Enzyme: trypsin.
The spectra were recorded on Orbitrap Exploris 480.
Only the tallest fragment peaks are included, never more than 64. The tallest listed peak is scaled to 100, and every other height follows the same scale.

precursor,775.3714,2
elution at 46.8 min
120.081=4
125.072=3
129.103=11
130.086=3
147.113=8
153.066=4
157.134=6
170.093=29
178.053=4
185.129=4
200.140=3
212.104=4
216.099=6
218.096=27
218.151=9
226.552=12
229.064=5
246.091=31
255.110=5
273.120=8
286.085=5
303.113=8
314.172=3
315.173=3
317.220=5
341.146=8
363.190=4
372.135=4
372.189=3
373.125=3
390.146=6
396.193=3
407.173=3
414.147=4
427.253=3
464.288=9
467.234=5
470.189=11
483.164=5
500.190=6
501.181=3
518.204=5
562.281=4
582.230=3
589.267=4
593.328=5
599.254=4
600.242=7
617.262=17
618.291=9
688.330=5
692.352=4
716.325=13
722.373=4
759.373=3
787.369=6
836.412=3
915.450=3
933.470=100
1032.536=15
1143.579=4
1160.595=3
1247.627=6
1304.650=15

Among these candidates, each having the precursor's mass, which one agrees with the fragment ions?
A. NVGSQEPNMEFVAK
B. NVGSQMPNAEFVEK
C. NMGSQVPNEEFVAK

Select C (NMGSQVPNEEFVAK).

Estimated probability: 0.99
Peak annotations: 120.08 = Imm-F | 129.10 = y1-18 | 130.09 = y1-17 | 147.11 = y1 | 200.14 = y2-18 | 212.10 = internal PN | 216.10 = internal SQ | 218.10 = a2 | 218.15 = y2 | 229.06 = b2-17 | 246.09 = b2 | 255.11 = internal GSQ-18 | 273.12 = internal GSQ | 286.09 = b3-17 | 303.11 = b3 | 317.22 = y3 | 341.15 = internal PNE | 372.14 = b4-18 | 372.19 = internal GSQV | 390.15 = b4 | 464.29 = y4 | 467.23 = y8^2 | 470.19 = internal PNEE | 500.19 = b5-18 | 501.18 = b5-17 | 518.20 = b5 | 593.33 = y5 | 600.24 = b6-17 | 617.26 = internal PNEEF | 716.33 = internal PNEEFV | 722.37 = y6 | 836.41 = y7 | 915.45 = y8-18 | 933.47 = y8 | 1032.54 = y9 | 1143.58 = y10-17 | 1160.60 = y10 | 1247.63 = y11 | 1304.65 = y12